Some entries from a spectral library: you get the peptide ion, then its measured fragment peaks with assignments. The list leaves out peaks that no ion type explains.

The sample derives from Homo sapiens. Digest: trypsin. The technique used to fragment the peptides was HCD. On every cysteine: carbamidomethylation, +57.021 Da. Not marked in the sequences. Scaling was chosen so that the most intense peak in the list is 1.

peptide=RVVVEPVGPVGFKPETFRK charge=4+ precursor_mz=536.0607
peak(155.082, 0.194) GP internal
peak(169.134, 0.268) PV-CO internal
peak(197.129, 0.098) PV internal
peak(226.154, 0.056) KP internal
peak(254.150, 0.116) PVG internal
peak(276.172, 0.056) y4++
peak(355.245, 0.124) b3
peak(426.320, 0.087) a4
peak(430.245, 0.072) GFKP internal
peak(454.315, 0.245) b4
peak(551.330, 0.057) y4
peak(583.357, 1.000) b5
peak(604.844, 0.048) y10++
peak(680.410, 0.059) b6
peak(681.880, 0.122) y12++
peak(751.485, 0.163) a7
peak(777.426, 0.580) y6
peak(779.476, 0.131) b7
peak(836.503, 0.107) b8
peak(905.522, 0.074) y7
peak(1109.616, 0.097) y9
Estimated confidence: very strong, 99%

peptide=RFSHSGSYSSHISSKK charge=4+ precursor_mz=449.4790
peak(129.102, 1.000) y1-H2O
peak(130.086, 0.264) y1-NH3
peak(136.076, 0.209) imm(Y)
peak(147.113, 0.274) y1
peak(201.123, 0.252) IS internal
peak(216.134, 0.188) y4-H2O++
peak(264.637, 0.427) b4++
peak(308.153, 0.186) b5++
peak(327.659, 0.121) b6-H2O++
peak(363.213, 0.144) a3
peak(371.173, 0.167) b7-H2O++
peak(380.180, 0.167) b7++
peak(391.209, 0.396) b3
peak(444.974, 0.254) precursor-H2O++++
peak(445.223, 0.278) precursor-NH3++++
peak(452.706, 0.135) b8-H2O++
peak(496.223, 0.255) b9-H2O++
peak(505.230, 0.141) b9++
peak(528.266, 0.244) b4
peak(539.738, 0.233) b10-H2O++
peak(562.355, 0.347) y5
peak(590.803, 0.125) y11++
peak(608.266, 0.150) b11-H2O++
peak(634.318, 0.146) y12++
peak(873.481, 0.182) y8
peak(1078.475, 0.174) b10-H2O
peak(1096.482, 0.193) b10
Estimated confidence: very strong, 99%

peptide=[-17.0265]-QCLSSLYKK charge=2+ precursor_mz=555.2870
peak(84.045, 0.307) a1
peak(84.081, 0.521) imm(K-NH3)
peak(86.097, 1.000) imm(L/I)
peak(101.071, 0.139) imm(Q)
peak(129.102, 0.781) y1-H2O
peak(130.086, 0.250) y1-NH3
peak(133.043, 0.181) imm(C(cam))
peak(136.076, 0.322) imm(Y)
peak(147.113, 0.465) y1
peak(173.129, 0.274) LS-CO internal
peak(201.123, 0.162) LS internal
peak(244.074, 0.176) a2
peak(272.070, 0.696) b2
peak(275.208, 0.267) y2
peak(292.166, 0.145) YK internal
peak(385.154, 0.340) b3
peak(438.272, 0.187) y3
peak(472.185, 0.144) b4
peak(638.388, 0.340) y5
peak(725.419, 0.670) y6
peak(838.498, 0.201) y7
Estimated confidence: very strong, 99%

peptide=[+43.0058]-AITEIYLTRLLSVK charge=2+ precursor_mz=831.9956
peak(129.103, 0.335) y1-H2O
peak(136.076, 0.268) imm(Y)
peak(147.113, 0.312) y1
peak(228.134, 0.483) b2
peak(311.172, 0.593) b3-H2O
peak(329.181, 0.294) b3
peak(333.214, 0.321) y3
peak(440.213, 0.698) b4-H2O
peak(458.225, 0.229) b4
peak(571.308, 0.310) b5
peak(734.379, 0.137) b6
peak(774.974, 0.123) y13++
peak(816.536, 0.279) y7
peak(823.485, 0.572) precursor-NH3++
peak(929.608, 0.298) y8
peak(1092.679, 1.000) y9
peak(1205.766, 0.483) y10
peak(1217.680, 0.223) b10
peak(1330.790, 0.229) b11
peak(1334.800, 0.281) y11
peak(1435.855, 0.427) y12
Estimated confidence: very strong, 99%